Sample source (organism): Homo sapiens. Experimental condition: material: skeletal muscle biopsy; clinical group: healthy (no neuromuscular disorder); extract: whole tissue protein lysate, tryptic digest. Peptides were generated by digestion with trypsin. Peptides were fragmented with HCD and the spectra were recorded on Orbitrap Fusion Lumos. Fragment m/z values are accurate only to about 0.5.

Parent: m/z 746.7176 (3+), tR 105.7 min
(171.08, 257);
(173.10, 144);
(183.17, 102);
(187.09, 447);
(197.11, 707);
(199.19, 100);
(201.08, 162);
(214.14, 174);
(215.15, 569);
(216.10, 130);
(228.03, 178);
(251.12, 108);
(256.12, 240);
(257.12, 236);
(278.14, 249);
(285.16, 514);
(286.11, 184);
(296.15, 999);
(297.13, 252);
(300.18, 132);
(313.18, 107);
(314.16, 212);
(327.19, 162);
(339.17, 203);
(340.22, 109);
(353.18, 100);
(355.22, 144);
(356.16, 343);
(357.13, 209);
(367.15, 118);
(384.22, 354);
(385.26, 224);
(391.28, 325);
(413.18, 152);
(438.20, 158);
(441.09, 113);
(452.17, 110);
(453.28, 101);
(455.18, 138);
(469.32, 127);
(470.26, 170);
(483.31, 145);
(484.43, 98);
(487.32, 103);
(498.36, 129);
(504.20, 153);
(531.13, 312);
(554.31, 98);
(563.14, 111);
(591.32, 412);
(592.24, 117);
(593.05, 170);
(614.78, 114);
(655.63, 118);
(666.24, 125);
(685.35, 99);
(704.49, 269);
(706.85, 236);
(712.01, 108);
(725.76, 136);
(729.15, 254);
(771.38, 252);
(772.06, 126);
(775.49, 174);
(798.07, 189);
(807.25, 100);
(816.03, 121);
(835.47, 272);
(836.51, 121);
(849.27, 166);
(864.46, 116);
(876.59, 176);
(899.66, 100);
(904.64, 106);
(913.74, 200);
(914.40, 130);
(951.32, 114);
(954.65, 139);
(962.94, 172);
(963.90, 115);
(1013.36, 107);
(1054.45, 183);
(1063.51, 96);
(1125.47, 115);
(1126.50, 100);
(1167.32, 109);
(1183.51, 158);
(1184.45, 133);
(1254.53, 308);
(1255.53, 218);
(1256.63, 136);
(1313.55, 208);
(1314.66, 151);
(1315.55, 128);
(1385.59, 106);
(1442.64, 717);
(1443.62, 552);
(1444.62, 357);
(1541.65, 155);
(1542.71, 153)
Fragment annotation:
187.09	a2
197.11	b2-H2O
215.15	b2
278.14	y2
285.16	b6^2
296.15	b3-H2O or y5^2
314.16	b3
391.28	y3
413.18	b4
470.26	b5
487.32	y4-NH3
504.20	y4
591.32	y5
592.24	y5 isotope
704.49	y6
771.38	y12^2
775.49	y7
835.47	y14^2 or b10-H2O
913.74	y16^2
962.94	y17^2
1063.51	y19^2
1183.51	y8
1184.45	y8 isotope
1254.53	y9
1255.53	y9 isotope
1385.59	y10
1442.64	y11
1443.62	y11 isotope
1541.65	y12
1542.71	y12 isotope
Peptide: ITVVGVGAVGMAC(+305.07)AISILMK
Probability: 90%
Elemental formula: C95H168N24O29S4; Calculated monoisotopic mass: 2237.1292 Da; Precursor error: +0.8 ppm; Bonds covered: 17 of 19; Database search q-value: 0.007; Protein match: L-lactate dehydrogenase A chain (LDHA, P00338); Protein positions: 23-42; Measured neutral mass: 2237.131 Da; Residues whose order the peaks leave open: G7-A8, M19-K20